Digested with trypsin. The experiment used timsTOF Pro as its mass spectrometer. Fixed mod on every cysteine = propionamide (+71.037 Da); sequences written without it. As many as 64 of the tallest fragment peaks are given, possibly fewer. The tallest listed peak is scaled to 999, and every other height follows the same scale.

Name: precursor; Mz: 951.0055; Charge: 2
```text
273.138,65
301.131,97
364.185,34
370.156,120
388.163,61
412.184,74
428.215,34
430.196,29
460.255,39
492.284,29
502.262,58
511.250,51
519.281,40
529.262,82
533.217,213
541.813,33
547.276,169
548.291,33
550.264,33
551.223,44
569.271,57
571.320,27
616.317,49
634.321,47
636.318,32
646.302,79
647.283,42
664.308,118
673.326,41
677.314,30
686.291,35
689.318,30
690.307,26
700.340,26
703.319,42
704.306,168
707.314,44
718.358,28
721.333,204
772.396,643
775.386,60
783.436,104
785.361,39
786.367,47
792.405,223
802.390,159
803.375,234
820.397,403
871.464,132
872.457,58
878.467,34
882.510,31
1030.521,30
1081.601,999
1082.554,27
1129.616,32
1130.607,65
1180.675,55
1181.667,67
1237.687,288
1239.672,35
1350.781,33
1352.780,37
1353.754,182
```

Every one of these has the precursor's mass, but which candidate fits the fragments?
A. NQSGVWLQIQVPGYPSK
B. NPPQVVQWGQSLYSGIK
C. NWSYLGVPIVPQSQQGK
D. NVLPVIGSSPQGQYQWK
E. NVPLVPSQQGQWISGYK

Choice C, NWSYLGVPIVPQSQQGK. Compare the matched b and y ions: 0 for A, 0 for B, 16 for C, 0 for D and 0 for E.

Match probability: 99%
Ions assigned:
  460.255 y4
  547.276 y5 +S
  772.396 y7 +PQ
  871.464 y8 +V
  1081.601 y10 +PI
  1180.675 y11 +V
  1237.687 y12 +G
  1350.781 y13 +L
  301.131 b2 +NW
  388.163 b3 +S
  551.223 b4 +Y
  664.308 b5 +L
  721.333 b6 +G
  820.397 b7 +V
  1030.521 b9 +PI
  1129.616 b10 +V
  370.156 b3-H2O
  533.217 b4-H2O
  646.302 b5-H2O
  647.283 b5-NH3
  703.319 b6-H2O
  704.306 b6-NH3
  802.390 b7-H2O
  803.375 b7-NH3
  273.138 a2
  636.318 a5
  792.405 a7
  364.185 int. SYL
  550.264 int. WSYL
  569.271 int. PQSQQ